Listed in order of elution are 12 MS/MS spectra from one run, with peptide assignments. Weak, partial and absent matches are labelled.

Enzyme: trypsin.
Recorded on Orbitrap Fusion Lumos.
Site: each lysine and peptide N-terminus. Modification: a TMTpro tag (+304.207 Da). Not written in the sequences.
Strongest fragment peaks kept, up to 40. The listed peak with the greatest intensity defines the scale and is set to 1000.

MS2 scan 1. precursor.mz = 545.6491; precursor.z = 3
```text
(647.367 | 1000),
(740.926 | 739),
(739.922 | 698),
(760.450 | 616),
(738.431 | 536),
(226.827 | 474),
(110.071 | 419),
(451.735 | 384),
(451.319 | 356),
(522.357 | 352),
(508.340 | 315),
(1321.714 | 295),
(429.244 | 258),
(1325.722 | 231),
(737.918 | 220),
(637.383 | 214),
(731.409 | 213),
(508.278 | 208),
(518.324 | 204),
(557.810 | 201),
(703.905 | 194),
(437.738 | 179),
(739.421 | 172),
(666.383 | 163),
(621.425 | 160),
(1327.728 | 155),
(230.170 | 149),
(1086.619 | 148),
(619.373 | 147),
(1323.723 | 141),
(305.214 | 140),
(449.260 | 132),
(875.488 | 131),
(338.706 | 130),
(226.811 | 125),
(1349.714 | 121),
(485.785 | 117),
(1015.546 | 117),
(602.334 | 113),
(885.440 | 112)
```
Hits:
  GGVQ[+0.9840]IHTEGK, confident, 99%
Molecular formula: C59[13C]14H121N15[15N]4O22
Bonds covered: 7 of 9
Peak identities:
451.32,y1
508.34,y2
637.38,y3
738.43,y4
875.49,y5
518.32,b3
647.37,b4
760.45,b5
449.26,b6^2+
619.37,y3-H2O
429.24,y5-H2O^2+
485.79,y6-H2O^2+
110.07,imm. H
305.21,cleaved tag

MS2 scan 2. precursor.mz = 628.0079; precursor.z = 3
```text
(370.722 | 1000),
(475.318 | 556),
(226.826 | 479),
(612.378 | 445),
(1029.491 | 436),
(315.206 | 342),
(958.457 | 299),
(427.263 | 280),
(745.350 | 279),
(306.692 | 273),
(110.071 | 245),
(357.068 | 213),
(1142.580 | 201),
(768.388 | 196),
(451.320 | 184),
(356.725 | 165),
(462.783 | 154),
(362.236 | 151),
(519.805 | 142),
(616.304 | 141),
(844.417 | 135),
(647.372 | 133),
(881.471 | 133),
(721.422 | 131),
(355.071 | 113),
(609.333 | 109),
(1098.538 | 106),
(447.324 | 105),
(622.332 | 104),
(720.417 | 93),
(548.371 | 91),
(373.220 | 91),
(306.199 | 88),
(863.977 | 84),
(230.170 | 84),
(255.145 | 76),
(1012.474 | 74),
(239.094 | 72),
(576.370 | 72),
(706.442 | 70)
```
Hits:
  GIHQLANVENQ[+0.9840]TPR, possible, 60%
  GIHQLANVEN[+0.9840]QTPR, unlikely, 35%
The doubt is over which residue is modified.
Peak identities for the leading candidate:
373.22,y3
616.30,y5
745.35,y6
844.42,y7
958.46,y8
1029.49,y9
1142.58,y10
362.24,b1
475.32,b2
612.38,b3
306.69,b3^2+
370.72,b4^2+
427.26,b5^2+
462.78,b6^2+
519.81,b7^2+
255.15,y2-NH3
1012.47,y9-NH3
447.32,a2
622.33,prec-NH3^3+
110.07,imm. H

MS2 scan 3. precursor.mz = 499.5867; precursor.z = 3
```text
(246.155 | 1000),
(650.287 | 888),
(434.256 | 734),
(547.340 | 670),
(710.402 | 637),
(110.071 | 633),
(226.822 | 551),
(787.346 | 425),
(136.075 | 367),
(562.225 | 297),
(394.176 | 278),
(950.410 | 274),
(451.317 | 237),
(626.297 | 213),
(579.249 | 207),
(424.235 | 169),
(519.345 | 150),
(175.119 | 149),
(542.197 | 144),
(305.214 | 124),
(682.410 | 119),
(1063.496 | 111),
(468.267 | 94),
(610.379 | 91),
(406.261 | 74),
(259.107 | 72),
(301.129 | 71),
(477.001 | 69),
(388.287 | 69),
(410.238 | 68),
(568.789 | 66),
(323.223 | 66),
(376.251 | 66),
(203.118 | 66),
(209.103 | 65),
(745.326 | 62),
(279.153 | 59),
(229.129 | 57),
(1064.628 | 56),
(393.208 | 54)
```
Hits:
  EIYHAW[+31.9898]DAR, probable, 90%
Molecular formula: C61[13C]7H98N16[15N]2O20
Bonds covered: 8 of 8
Peak identities:
175.12,y1
246.16,y2
579.25,y4
650.29,y5
787.35,y6
394.18,y6^2+
950.41,y7
1063.50,y8
434.26,b1
547.34,b2
710.40,b3
424.24,b4^2+
568.79,b6^2+
626.30,b7^2+
229.13,y2-NH3
562.23,y4-NH3
406.26,a1
519.35,a2
682.41,a3
209.10,HA internal
301.13,YH internal
542.20,HAW[+31.9898]D internal
110.07,imm. H
136.08,imm. Y
305.21,cleaved tag

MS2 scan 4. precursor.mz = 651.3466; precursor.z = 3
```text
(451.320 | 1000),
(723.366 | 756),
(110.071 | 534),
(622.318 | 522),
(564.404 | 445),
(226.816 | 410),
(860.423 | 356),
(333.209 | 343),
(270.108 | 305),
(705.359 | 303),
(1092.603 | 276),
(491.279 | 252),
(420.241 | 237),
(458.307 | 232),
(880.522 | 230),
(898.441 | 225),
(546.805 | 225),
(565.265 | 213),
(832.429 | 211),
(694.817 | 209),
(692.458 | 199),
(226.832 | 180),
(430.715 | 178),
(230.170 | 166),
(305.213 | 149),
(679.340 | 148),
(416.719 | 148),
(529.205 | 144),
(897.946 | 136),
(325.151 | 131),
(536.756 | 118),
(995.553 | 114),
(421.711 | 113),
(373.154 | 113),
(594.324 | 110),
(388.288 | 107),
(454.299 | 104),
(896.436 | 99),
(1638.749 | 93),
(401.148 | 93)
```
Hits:
  DAMTHPDGMQIK, confident, 99%
Molecular formula: C71[13C]14H140N18[15N]4O25S2
Bonds covered: 11 of 11
Peak identities:
451.32,y1
564.40,y2
692.46,y3
880.52,y5
995.55,y6
1092.60,y7
546.81,y7^2+
420.24,b1
491.28,b2
622.32,b3
723.37,b4
860.42,b5
430.72,b5^2+
536.76,b7^2+
565.27,b8^2+
694.82,b10^2+
705.36,b4-H2O
421.71,b5-H2O^2+
594.32,a3
832.43,a5
270.11,PDG internal
401.15,PDGM internal
529.21,PDGMQ internal
110.07,imm. H
305.21,cleaved tag

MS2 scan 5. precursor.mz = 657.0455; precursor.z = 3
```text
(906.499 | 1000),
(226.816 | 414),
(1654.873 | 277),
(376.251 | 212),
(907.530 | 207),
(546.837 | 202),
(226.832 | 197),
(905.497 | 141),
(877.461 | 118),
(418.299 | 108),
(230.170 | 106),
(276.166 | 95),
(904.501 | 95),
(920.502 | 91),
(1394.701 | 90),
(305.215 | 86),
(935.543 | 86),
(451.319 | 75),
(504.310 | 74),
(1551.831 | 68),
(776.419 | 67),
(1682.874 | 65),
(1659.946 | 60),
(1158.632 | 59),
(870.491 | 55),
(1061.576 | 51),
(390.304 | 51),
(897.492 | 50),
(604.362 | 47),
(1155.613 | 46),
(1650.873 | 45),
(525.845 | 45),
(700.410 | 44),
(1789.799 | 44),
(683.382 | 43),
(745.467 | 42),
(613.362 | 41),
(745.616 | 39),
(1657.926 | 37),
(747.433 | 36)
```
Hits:
  LGETGDAIAKQ[+0.9840]TR, possible, 50%
Peak identities:
276.17,y2
546.84,y7^2+
683.38,y10^2+
1551.83,y12
776.42,y12^2+
418.30,b1
604.36,b3
877.46,b6
1061.58,b8
390.30,a1
305.22,cleaved tag

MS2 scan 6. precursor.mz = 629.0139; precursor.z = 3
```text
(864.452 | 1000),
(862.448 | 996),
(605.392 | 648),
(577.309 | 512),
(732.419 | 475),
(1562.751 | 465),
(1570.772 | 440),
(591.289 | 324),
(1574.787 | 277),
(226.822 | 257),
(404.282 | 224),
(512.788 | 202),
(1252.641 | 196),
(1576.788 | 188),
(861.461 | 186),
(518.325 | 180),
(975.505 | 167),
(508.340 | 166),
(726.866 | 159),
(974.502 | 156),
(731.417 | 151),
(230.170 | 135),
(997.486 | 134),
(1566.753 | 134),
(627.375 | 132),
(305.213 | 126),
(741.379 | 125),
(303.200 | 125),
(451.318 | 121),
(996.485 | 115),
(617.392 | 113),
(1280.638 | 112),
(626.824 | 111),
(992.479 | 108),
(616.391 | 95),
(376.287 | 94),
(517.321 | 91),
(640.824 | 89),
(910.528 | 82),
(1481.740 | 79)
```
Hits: unidentified

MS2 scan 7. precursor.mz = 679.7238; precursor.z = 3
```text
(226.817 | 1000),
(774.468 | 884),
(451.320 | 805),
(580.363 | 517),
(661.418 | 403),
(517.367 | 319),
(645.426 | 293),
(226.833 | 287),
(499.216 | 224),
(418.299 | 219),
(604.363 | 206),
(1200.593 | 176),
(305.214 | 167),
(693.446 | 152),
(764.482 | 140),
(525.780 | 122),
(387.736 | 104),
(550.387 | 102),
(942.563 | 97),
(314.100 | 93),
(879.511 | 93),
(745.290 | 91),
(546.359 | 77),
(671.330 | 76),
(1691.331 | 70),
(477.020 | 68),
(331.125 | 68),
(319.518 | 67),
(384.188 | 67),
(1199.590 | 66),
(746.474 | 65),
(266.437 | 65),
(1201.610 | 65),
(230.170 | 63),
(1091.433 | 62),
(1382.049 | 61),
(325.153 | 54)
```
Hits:
  LVQEPASQDALEK isolated at M+1, possible, 50%
  IVQEPASQDALEK isolated at M+1, possible, 50%
Leucine and isoleucine cannot be told apart here.
Peak identities for the leading candidate:
451.32,y1
580.36,y2
693.45,y3
764.48,y4
879.51,y5
418.30,b1
517.37,b2
645.43,b3
774.47,b4
942.56,b6
746.47,y4-H2O
331.13,SQD internal
384.19,PASQ internal
499.22,PASQD internal
305.21,cleaved tag

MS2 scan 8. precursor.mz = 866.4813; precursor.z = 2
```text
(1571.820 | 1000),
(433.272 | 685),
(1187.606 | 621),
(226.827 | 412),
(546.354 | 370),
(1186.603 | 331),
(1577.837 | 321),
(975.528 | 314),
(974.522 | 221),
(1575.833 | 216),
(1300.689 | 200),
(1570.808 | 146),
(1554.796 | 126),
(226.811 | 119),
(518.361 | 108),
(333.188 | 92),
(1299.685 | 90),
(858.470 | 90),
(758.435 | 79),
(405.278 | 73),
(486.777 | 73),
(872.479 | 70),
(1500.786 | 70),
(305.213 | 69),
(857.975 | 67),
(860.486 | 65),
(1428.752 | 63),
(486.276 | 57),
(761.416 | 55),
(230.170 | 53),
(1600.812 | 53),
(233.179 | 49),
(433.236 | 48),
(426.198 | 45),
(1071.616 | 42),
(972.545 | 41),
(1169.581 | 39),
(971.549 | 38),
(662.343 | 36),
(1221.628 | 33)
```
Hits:
  QIPN[+0.9840]NVVSLESAR, confident, 98%
Molecular formula: C68[13C]7H127N19[15N]2O25
Bonds covered: 7 of 12
Peak identities:
333.19,y3
662.34,y6
761.42,y7
860.49,y8
974.52,y9
1186.60,y11
1299.69,y12
433.27,b1
546.35,b2
758.44,b4
872.48,b5
971.55,b6
1169.58,y11-NH3
405.28,a1
518.36,a2
857.98,prec-NH3^2+
426.20,PN[+0.9840]NV internal
305.21,cleaved tag
858.47,prec-NH3^2+ 13C
972.55,b6 13C

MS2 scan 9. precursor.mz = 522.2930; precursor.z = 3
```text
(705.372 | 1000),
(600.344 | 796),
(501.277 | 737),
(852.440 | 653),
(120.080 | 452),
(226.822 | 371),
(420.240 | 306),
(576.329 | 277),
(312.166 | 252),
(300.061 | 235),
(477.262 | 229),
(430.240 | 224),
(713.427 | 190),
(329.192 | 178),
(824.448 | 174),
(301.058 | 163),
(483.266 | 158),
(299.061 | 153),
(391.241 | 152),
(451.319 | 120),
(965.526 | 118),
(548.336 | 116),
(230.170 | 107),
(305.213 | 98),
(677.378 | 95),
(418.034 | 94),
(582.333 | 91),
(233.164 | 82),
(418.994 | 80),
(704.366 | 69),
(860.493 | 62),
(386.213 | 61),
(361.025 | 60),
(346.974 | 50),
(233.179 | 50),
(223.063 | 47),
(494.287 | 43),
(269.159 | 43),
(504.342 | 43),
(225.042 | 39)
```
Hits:
  N[+0.9840]GVEFIVATPGR, confident, 99%
Molecular formula: C64[13C]7H114N16[15N]2O21
Bonds covered: 9 of 11
Peak identities:
329.19,y3
430.24,y4
501.28,y5
600.34,y6
713.43,y7
860.49,y8
420.24,b1
477.26,b2
576.33,b3
705.37,b4
852.44,b5
965.53,b6
312.17,y3-NH3
483.27,y5-H2O
582.33,y6-H2O
548.34,a3
677.38,a4
824.45,a5
120.08,imm. F
305.21,cleaved tag

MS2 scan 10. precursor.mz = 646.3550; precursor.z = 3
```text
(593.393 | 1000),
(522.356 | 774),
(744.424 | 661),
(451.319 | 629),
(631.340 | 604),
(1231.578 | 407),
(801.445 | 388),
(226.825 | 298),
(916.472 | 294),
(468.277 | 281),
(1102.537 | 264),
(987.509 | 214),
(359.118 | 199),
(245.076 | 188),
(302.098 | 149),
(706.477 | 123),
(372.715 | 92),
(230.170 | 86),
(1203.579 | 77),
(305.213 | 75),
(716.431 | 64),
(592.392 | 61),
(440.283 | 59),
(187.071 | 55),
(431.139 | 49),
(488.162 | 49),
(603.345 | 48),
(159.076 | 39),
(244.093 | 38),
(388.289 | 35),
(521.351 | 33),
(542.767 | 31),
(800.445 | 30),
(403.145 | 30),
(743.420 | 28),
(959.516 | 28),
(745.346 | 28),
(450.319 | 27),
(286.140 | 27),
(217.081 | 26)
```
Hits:
  YYLGN[+0.9840]ADEIAAK, confident, 99%
Molecular formula: C76[13C]14H139N15[15N]4O27
Bonds covered: 11 of 11
Peak identities:
451.32,y1
522.36,y2
593.39,y3
706.48,y4
468.28,b1
631.34,b2
744.42,b3
801.45,b4
916.47,b5
987.51,b6
1102.54,b7
1231.58,b8
440.28,a1
603.35,a2
716.43,a3
959.52,a6
1203.58,a8
159.08,N[+0.9840]A-CO internal
187.07,N[+0.9840]A internal
217.08,DE-CO internal
244.09,GN[+0.9840]A internal
245.08,DE internal
286.14,LGN[+0.9840] internal
302.10,N[+0.9840]AD internal
359.12,GN[+0.9840]AD internal
431.14,N[+0.9840]ADE internal
305.21,cleaved tag

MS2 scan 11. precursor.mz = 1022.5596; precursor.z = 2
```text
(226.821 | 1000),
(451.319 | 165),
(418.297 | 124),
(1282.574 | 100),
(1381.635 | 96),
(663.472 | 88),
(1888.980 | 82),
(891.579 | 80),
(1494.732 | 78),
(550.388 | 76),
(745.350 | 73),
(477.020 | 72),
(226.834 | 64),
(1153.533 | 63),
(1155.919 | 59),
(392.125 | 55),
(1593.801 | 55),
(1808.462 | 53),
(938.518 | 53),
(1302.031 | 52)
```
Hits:
  IW[+31.9898]EEGSDEVLVK, likely, 80%
Peak identities:
451.32,y1
550.39,y2
663.47,y3
891.58,y5
418.30,b1
1153.53,b7
1282.57,b8
1381.64,b9
1494.73,b10
1593.80,b11

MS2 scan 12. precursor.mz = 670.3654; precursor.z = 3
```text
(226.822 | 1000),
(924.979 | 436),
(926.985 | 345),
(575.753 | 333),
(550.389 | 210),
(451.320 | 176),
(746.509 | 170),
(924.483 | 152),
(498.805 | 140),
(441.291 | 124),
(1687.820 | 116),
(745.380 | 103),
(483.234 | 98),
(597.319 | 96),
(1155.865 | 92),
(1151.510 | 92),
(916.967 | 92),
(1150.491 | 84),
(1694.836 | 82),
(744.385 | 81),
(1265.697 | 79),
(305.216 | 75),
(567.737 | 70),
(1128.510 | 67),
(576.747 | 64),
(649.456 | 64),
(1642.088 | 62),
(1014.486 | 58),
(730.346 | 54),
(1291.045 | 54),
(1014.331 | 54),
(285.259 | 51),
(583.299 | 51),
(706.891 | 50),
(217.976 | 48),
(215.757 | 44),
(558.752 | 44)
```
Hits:
  YEFPGDDIPVVK with a sodium ion in place of a proton (+21.982 Da) (unlocalised), probable, 90%
Peak identities:
451.32,y1
550.39,y2
649.46,y3
746.51,y4
498.81,y6^2+
1265.70,y9
706.89,y10^2+
597.32,b2
744.39,b3
1150.49,b7
305.22,cleaved tag